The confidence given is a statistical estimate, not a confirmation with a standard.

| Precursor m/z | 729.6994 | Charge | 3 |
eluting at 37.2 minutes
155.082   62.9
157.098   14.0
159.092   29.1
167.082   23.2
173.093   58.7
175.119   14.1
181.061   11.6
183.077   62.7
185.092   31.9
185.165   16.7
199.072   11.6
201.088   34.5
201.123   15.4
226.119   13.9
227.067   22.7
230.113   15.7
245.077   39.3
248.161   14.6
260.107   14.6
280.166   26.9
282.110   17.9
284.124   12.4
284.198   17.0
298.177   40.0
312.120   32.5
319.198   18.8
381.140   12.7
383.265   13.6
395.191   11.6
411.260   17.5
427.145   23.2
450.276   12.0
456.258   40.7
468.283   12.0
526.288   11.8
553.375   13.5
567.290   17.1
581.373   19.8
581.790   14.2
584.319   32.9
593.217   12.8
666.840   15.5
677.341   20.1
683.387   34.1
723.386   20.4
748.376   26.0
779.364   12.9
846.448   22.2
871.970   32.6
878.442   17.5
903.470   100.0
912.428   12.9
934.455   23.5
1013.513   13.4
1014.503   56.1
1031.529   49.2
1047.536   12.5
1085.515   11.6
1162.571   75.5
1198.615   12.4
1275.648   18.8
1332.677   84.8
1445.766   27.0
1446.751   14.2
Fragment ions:
ion	m/z
y2	248.161
y3	319.198
y4	456.258
y5	584.319
y6	683.387
y7	846.448
y8	903.470
y9	1031.529
y10	1162.571
y10++	581.790
y11	1275.648
y12	1332.677
y12++	666.840
y13	1445.766
y13++	723.386
y16++	871.970
b2	201.088
b9	912.428
y5-NH3	567.290
y9-H2O	1013.513
y9-NH3	1014.503
b2-H2O	183.077
b3-H2O	312.120
b4-H2O	427.145
a2	173.093
int(PS-CO)	157.098
int(PS-H2O)	167.082
int(PS)	185.092
int(SL)	201.123
int(ED-H2O)	227.067
int(ED)	245.077
int(MQ)	260.107
int(PSL-H2O)	280.166
int(LLG)	284.198
int(PSL)	298.177
int(PSLL)	411.260
int(PSLLG)	468.283
Call: EAEDPSLLGLMQGYVQHATK
Reliability: 99%
Other candidates: nothing close
Formula: C95H151N25O32S
Theoretical neutral mass: 2186.0678 Da
Precursor mass error: +3.9 ppm
Matched intensity: 72%
Backbone bonds with an ion: 14 of 19
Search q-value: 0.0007
Protein match: Apolipoprotein C-III (APOC3, A0A452S109)
Residues: 22-41
Stretches of unproven order: E1-A2, E3-D4, P5-L7, T19-K20

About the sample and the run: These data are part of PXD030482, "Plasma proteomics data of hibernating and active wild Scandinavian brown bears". Species sampled: Ursus arctos arctos. Experimental condition: material: blood plasma (EDTA); extract: 50K MWCO filter permeate. The peptides result from digestion with trypsin. Run on Q Exactive HF, fragmented with HCD.